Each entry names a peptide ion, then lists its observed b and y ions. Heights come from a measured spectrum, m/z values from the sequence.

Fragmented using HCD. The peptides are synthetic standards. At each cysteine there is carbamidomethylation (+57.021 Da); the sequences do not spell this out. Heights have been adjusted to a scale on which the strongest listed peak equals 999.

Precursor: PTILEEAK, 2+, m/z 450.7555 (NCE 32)
147.113 140 y1+
199.108 340 b2+
218.150 320 y2+
312.192 130 b3+
347.193 170 y3+
476.235 250 y4+
589.319 549 y5+
683.361 50 b6+
702.403 709 y6+
803.451 999 y7+

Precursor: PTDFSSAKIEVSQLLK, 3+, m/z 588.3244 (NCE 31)
147.113 400 y1+
199.108 300 b2+
260.197 280 y2+
314.135 260 b3+
373.281 80 y3+
417.703 40 b8++
461.203 80 b4+
474.245 140 b9++
501.340 20 y4+
529.334 60 y9++
538.767 80 b10++
548.235 60 b5+
564.853 40 y10++
608.369 80 y11++
635.267 40 b6+
651.885 260 y12++
687.440 340 y6+
695.846 100 b13++
706.304 140 b7+
725.419 340 y13++
752.388 60 b14++
782.933 759 y14++
816.483 519 y7+
833.457 999 y15++
929.567 360 y8+
1057.662 80 y9+
1128.699 40 y10+

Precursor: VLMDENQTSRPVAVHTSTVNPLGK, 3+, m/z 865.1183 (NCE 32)
147.113 178 y1+
204.134 642 y2+
213.160 999 b2+
317.218 71 y3+
414.271 963 y4+
459.227 71 b4+
527.288 214 y10++
528.314 321 y5+
588.270 71 b5+
627.382 71 y6+
728.430 71 y7+
815.462 250 y8+
831.968 107 y16++
839.422 71 b15++
882.492 107 y17++
889.946 71 b16++
916.510 392 y9+
946.521 71 y18++
1003.543 214 y19++
1053.569 178 y10+
1068.064 178 y20++
1090.542 357 b20++
1125.577 392 y21++
1174.552 107 b10+
1191.098 535 y22++
1247.640 71 y23++
1441.710 71 b13+
1540.779 214 b14+

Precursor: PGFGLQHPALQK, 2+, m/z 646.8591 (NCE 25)
147.113 230 y1+
155.081 210 b2+
275.171 240 y2+
302.150 200 b3+
359.171 170 b4+
388.255 150 y3+
453.235 70 b9++
459.293 70 y4+
472.255 210 b5+
496.288 100 y9++
509.777 110 b10++
556.345 999 y5+
569.822 529 y10++
573.806 539 b11++
598.333 450 y11++
600.314 290 b6+
693.404 450 y6+
737.373 739 b7+
821.463 260 y7+
834.426 30 b8+
905.463 160 b9+
934.547 110 y8+
991.568 250 y9+
1018.547 330 b10+
1138.637 60 y10+
1146.605 180 b11+
1195.658 90 y11+

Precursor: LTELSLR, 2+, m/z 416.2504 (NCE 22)
175.119 30 y1+
215.139 370 b2+
288.203 30 y2+
344.182 50 b3+
359.708 90 y6++
375.235 180 y3+
457.266 10 b4+
488.319 290 y4+
617.362 999 y5+
718.409 440 y6+

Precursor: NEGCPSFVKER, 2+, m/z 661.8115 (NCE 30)
175.119 70 y1+
244.093 330 b2+
301.114 150 b3+
304.162 40 y2+
431.743 130 y7++
432.257 90 y3+
461.145 90 b4+
511.758 80 y8++
531.325 50 y4+
540.269 140 y9++
604.790 90 y10++
678.393 30 y5+
765.425 60 y6+
862.478 999 y7+
1022.509 120 y8+
1079.530 350 y9+

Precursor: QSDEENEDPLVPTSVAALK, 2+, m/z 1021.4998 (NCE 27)
147.113 20 y1+
260.197 20 y2+
331.125 20 b3+
331.234 30 y3+
402.271 50 y4+
460.167 30 b4+
588.372 20 y6+
589.210 40 b5+
703.253 20 b6+
786.472 999 y8+
832.296 30 b7+
885.540 100 y9+
947.322 100 b8+
998.624 20 y10+
1095.677 500 y11+
1157.459 40 b10+
1210.704 180 y12+
1256.528 140 b11+
1339.747 60 y13+
1453.790 90 y14+
1582.832 30 y15+

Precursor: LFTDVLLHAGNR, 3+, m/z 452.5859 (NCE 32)
175.119 70 y1+
261.160 140 b2+
277.643 330 y5++
289.162 20 y2+
334.185 150 y6++
346.183 180 y3+
390.727 160 y7++
417.220 529 y4+
440.262 180 y8++
477.234 20 b4+
497.775 110 y9++
548.299 320 y10++
554.279 999 y5+
576.303 20 b5+
621.833 70 y11++
667.363 679 y6+
780.448 410 y7+
879.516 90 y8+
994.543 80 y9+
1095.591 20 y10+

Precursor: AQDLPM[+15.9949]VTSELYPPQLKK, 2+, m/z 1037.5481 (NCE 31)
147.113 12 y1+
200.103 148 b2+
275.208 49 y2+
315.130 752 b3+
388.292 37 y3+
428.214 86 b4+
613.403 86 y5+
672.302 12 b6+
710.456 999 y6+
771.371 37 b7+
823.945 308 y14++
872.418 12 b8+
873.519 136 y7+
880.487 49 y15++
986.603 62 y8+
1088.493 12 b10+
1115.646 49 y9+
1201.577 12 b11+
1202.678 111 y10+
1303.726 111 y11+
1364.640 12 b12+
1402.794 62 y12+
1646.882 49 y14+

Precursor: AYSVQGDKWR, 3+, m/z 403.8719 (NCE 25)
175.119 30 y1+
235.108 80 b2+
361.198 20 y2+
395.204 170 y6++
444.738 100 y7++
488.254 999 y8++
569.786 260 y9++
604.320 20 y4+
661.342 180 y5+
789.400 220 y6+
888.469 10 y7+